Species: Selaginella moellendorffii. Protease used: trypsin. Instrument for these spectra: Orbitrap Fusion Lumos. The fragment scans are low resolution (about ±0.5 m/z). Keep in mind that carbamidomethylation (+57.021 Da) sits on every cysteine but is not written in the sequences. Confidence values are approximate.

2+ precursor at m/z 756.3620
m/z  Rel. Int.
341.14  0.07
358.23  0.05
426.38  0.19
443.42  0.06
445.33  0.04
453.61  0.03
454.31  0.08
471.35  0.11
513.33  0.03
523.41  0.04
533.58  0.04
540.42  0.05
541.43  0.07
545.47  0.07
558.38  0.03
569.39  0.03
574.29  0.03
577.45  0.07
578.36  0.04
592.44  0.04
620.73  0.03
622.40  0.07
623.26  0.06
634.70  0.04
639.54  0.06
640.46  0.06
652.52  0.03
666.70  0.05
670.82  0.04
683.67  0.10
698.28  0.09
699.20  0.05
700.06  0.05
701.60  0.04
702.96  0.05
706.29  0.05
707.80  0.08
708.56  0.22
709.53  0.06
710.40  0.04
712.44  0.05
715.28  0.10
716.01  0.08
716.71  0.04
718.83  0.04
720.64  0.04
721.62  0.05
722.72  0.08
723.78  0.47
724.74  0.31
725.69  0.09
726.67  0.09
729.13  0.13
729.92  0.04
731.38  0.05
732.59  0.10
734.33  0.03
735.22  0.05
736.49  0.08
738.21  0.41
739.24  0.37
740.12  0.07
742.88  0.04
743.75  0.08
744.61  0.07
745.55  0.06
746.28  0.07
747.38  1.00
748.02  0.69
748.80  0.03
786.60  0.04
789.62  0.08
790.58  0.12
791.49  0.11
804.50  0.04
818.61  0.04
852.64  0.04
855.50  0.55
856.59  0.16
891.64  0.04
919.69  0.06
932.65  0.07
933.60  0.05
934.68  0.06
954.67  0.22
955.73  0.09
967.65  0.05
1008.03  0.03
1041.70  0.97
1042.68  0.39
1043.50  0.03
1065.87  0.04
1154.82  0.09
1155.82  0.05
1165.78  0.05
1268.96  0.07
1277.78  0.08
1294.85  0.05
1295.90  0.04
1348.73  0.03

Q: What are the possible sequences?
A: QDNISVM[Oxidation]YNNVAK - confident, 99%

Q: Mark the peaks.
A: b3 at 358.23, a4 at 443.42, b4-NH3 at 454.31, b4 at 471.35, b5-H2O at 540.42, b5-NH3 at 541.43, y5 at 545.47, b5 at 558.38, b6-H2O at 639.54, y12-H2O++ at 683.67, y6 at 708.56, y6 iso1 at 709.53, precursor-H2O++ at 747.38, b7-H2O at 786.60, b7 at 804.50, y7 at 855.50, y7 iso1 at 856.59, y8 at 954.67, y8 iso1 at 955.73, b8 at 967.65, y9 at 1041.70, y9 iso1 at 1042.68, y10 at 1154.82, y10 iso1 at 1155.82, b11-NH3 at 1277.78, b11 at 1294.85, b11 iso1 at 1295.90, b12-NH3 at 1348.73

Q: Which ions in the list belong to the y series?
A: y5, y6, y7, y8, y9 and y10.

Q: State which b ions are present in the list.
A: b3, b4, b5, b7, b8 and b11.

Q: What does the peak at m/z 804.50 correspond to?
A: m/z 804.50: b7, the first 7 residues (QDNISVM), charge 1+.

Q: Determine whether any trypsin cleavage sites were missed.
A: None.